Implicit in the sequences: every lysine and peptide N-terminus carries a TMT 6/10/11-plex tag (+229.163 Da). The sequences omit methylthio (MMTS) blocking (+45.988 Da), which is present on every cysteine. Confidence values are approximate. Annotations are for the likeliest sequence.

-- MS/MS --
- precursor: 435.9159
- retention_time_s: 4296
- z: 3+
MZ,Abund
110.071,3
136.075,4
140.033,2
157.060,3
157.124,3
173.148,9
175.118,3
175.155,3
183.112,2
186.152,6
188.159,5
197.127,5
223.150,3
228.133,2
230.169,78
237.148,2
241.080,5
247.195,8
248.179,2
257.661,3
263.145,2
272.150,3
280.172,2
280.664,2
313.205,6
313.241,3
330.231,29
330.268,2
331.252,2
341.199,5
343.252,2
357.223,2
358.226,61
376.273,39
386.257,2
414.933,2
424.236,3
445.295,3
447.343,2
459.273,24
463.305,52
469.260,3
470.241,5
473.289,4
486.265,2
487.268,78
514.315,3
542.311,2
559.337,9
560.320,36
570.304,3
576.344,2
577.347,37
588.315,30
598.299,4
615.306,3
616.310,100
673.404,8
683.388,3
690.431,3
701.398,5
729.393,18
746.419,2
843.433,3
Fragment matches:
y1	376.273
y2	463.305
y3	577.347
y4	690.431
b1	358.226
b2	487.268
b3	616.310
b4	729.393
b5	843.433
y2-H2O	445.295
y2-H2O^2+	223.150
y3-H2O	559.337
y3-NH3	560.320
y3-H2O^2+	280.172
y3-NH3^2+	280.664
y4-NH3	673.404
b2-H2O	469.260
b2-NH3	470.241
b3-H2O	598.299
a1	330.231
a2	459.273
a3	588.315
a4	701.398
internal LN	228.133
whole tag	230.169
Interpretation: QEELNSK (very high)
Precursor error: -6.4 ppm | Matched intensity: 83% | Precursor neutral mass: 1304.726 Da

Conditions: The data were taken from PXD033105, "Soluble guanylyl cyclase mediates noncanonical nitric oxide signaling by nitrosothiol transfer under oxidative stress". Species in the dataset: Mus musculus and Rattus norvegicus. The digestion used trypsin. For these measurements the instrument was Q Exactive HF.